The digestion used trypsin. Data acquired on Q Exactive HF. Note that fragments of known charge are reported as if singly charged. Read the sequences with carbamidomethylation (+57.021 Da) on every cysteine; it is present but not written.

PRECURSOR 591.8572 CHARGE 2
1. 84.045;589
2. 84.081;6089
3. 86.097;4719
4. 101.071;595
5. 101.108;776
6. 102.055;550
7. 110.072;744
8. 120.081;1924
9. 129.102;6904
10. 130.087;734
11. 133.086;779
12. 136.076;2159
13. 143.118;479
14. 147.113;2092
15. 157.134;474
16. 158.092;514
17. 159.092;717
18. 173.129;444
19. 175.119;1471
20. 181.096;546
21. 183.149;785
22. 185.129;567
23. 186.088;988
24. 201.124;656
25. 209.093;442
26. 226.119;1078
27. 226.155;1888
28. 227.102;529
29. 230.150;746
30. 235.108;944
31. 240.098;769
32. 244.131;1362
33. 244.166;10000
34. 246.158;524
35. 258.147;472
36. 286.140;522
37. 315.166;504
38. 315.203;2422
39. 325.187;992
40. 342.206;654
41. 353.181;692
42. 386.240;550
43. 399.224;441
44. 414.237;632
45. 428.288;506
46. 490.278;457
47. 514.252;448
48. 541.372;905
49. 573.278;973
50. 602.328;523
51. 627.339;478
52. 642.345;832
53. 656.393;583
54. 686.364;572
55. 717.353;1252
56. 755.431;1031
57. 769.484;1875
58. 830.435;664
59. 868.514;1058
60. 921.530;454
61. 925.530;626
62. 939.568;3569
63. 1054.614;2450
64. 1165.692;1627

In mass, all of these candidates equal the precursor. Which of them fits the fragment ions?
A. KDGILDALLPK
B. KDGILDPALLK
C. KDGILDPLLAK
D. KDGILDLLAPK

The peptide is KDGILDLLAPK (D). b and y ions matched: 10 for A, 8 for B, 8 for C and 13 for D.

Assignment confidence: very high
Assignments: immonium K-NH3 at 84.081; immonium L/I at 86.097; a1 at 101.108; y1-H2O at 129.102; y1-NH3 at 130.087; y1 at 147.113; int LA-CO at 157.134; int LA at 185.129; b2-H2O at 226.119; y2-H2O at 226.155; b2-NH3 at 227.102; b2 at 244.131; y2 at 244.166; int DGI at 286.140; y3 at 315.203; int ILD at 342.206; a4 at 386.240; int DGIL at 399.224; b4 at 414.237; y4 at 428.288; y5 at 541.372; b6 at 642.345; y6 at 656.393; b7 at 755.431; y7 at 769.484; b8 at 868.514; y10 at 1054.614